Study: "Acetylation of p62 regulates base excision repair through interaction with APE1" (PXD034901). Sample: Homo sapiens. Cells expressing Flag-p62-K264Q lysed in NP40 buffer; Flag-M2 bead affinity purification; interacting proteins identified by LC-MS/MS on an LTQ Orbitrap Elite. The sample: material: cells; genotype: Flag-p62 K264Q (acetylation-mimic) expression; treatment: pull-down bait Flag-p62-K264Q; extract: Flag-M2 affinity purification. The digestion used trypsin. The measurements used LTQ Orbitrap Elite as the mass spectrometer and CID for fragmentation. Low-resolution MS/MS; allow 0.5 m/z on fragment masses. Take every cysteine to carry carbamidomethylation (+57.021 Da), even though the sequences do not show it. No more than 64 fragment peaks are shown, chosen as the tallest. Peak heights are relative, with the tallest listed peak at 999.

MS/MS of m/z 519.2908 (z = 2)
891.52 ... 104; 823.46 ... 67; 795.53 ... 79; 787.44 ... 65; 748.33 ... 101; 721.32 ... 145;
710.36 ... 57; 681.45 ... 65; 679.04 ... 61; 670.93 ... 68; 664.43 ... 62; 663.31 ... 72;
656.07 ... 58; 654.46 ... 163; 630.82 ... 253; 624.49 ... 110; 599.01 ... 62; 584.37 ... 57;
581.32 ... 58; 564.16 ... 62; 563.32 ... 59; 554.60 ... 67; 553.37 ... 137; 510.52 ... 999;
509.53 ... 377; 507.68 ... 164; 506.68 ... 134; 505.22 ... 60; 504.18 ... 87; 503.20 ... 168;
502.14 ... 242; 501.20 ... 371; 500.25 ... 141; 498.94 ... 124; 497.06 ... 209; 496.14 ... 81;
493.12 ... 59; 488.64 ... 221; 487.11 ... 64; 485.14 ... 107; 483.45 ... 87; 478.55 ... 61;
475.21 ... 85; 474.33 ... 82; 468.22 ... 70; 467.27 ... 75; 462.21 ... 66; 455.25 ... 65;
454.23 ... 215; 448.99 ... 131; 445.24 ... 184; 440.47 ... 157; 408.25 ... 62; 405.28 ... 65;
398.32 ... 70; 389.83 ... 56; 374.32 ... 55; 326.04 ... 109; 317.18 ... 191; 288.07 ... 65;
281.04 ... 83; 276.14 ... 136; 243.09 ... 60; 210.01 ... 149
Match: (fo)-ITNQVHGLK
Confidence in the match: 0.80
Next best: none of these (0.20)
Observed mass: 1036.567 Da
Marked peaks: 317.18 [y(3) +GLK], 454.23 [y(4) +H], 553.37 [y(5) +V], 681.45 [y(6) +Q], 795.53 [y(7) +N], 398.32 [y(7) 2+], 448.99 [y(8) 2+ +T], 485.14 [b(4)], 584.37 [b(5) +V], 721.32 [b(6) +H], 891.52 [b(8) +GL], 663.31 [y(6)-H2O], 467.27 [b(4)-H2O], 510.52 [prec-H2O 2+], 455.25 [y(4) M+1]